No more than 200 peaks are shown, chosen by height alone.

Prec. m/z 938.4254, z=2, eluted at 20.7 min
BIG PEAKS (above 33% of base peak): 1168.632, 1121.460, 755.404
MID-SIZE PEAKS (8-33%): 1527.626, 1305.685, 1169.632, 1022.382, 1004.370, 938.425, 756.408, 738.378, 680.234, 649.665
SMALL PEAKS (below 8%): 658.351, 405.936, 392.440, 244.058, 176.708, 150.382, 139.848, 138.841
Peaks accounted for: 658.35 = y6 | 755.40 = y7 | 1168.63 = y12 | 1305.69 = y13 | 1022.38 = b9 | 1121.46 = b10 | 738.38 = y7-NH3 | 1004.37 = b9-H2O | 938.43 = parent²⁺ | 756.41 = y7 isotope | 1169.63 = y12 isotope
First choice: C(cam)SC(cam)YHGGTVVPPGEVTR 90%
Modified residues: carbamidomethylation on C1 and carbamidomethylation on C3
Mass error: -2.2 ppm
Intensity explained: 81%
Bonds covered: 5 of 16
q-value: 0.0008
Protein: LOW QUALITY PROTEIN: mucin-2 (LOC106592222, A0ABM3CDV4)
Residues: 736-752
Measured neutral mass: 1874.836 Da
Order not fixed by the main ion series: C1-Y4, G6-V9, P12-R17

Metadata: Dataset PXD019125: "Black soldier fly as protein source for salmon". The specimen is from Salmo salar. Skin mucus soluble protein (20 µg in PBS, pH 8 with ammonium bicarbonate) digested with trypsin overnight; nanoLC (Ultimate 3000) coupled to Q Exactive LC-MS/MS; MaxQuant label-free (MaxLFQ) quantification against salmon proteome. The sample: material: skin mucus; time: 7 weeks of feeding. Peptides were produced with trypsin as the protease. Setup: Q Exactive, HCD.